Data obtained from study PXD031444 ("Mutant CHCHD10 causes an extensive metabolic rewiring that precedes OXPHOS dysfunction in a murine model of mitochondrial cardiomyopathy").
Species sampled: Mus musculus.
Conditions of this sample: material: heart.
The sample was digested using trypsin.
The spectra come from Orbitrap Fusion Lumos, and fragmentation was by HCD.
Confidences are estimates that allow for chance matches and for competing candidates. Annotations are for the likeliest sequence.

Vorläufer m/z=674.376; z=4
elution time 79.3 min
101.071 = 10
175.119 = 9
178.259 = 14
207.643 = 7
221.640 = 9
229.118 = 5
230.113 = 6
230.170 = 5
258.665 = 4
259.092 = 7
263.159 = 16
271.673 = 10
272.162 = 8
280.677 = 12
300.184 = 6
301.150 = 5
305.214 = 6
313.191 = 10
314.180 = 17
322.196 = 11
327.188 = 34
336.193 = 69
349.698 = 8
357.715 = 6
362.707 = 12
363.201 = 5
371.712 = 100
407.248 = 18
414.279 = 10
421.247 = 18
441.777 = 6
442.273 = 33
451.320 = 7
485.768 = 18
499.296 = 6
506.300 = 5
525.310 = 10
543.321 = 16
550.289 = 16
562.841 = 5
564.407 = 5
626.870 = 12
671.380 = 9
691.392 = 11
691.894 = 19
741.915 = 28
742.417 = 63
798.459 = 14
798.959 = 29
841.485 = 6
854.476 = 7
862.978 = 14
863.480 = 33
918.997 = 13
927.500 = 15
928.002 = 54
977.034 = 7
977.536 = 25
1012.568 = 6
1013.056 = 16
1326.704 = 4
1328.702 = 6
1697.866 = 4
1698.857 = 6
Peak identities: 175.119 is y1 +R | 441.777 is y4++ +QFK[TMTpro] | 506.300 is y5++ +E | 562.841 is y6++ +L | 626.870 is y7++ +Q | 691.392 is y8++ +E | 741.915 is y9++ +T | 798.459 is y10++ +L | 862.978 is y11++ +E | 927.500 is y12++ +E | 977.034 is y13++ +V | 442.273 is b1 +[TMTpro]-H | 221.640 is b1++ | 543.321 is b2 +T | 272.162 is b2++ | 671.380 is b3 +Q | 336.193 is b3++ | 742.417 is b4 +A | 371.712 is b4++ | 841.485 is b5 +V | 421.247 is b5++ | 485.768 is b6++ +E | 550.289 is b7++ +E | 525.310 is b2-H2O | 263.159 is b2-H2O++ | 327.188 is b3-H2O++ | 362.707 is b4-H2O++ | 363.201 is b4-NH3++ | 414.279 is a1 | 229.118 is int(VE) | 230.113 is int(TQ) | 259.092 is int(EE) | 301.150 is int(TQA) | 101.071 is imm. Q | 305.214 is tag ion | 691.894 is y8++ isotope
Proposed sequence: [TMTpro]-HTQAVEELTEQLEQFK[TMTpro]R
Posterior probability: 0.99
Lower-ranked matches: none
PTMs: a TMTpro tag on the N-terminus and a TMTpro tag on K16
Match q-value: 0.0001
Organism: Mus musculus
Neutral mass: 2693.475 Da
Order not shown by the fragments: Q14-K16